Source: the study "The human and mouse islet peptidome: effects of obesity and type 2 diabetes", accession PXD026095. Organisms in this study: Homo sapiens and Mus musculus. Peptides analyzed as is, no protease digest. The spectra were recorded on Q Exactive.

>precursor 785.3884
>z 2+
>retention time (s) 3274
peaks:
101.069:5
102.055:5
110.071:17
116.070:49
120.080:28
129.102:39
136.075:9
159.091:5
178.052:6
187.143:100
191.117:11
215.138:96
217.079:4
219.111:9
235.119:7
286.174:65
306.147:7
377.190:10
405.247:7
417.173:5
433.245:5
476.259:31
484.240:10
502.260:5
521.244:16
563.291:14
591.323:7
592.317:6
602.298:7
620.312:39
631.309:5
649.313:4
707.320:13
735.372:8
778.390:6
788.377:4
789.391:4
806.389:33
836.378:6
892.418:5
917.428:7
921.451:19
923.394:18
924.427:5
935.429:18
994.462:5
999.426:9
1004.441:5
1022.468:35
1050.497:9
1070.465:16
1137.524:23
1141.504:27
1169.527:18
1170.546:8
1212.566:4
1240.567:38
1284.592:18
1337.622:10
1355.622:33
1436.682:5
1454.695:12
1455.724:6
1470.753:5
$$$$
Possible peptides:
* TLAFSEWGSPHAAVP | confident
Mods: none | Elemental formula: C73H104N18O21 | Mass error: -0.1 ppm | Cleavages seen: 11 of 14 | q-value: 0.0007 | Taxon: Homo sapiens | Neutral mass: 1568.762 Da | Order not fixed by the main ion series: T1-L2, P10-A12
Labelled peaks: imm. E (102.055), imm. H (110.071), y1 (116.070), imm. F (120.080), imm. W (159.091), a2 (187.143), int AF-28 (191.117), b2 (215.138), int SE (217.079), int AF (219.111), int PH (235.119), b3 (286.174), int PHAA (377.190), a4 (405.247), b4 (433.245), int PHAAV (476.259), b5-18 (502.260), y6 (591.323), b6-18 (631.309), b6 (649.313), y8 (735.372), b8 (892.418), y9 (921.451), y10 (1050.497), y11 (1137.524), b12 (1284.592), b13-18 (1337.622), b13 (1355.622), b14-18 (1436.682), b14 (1454.695)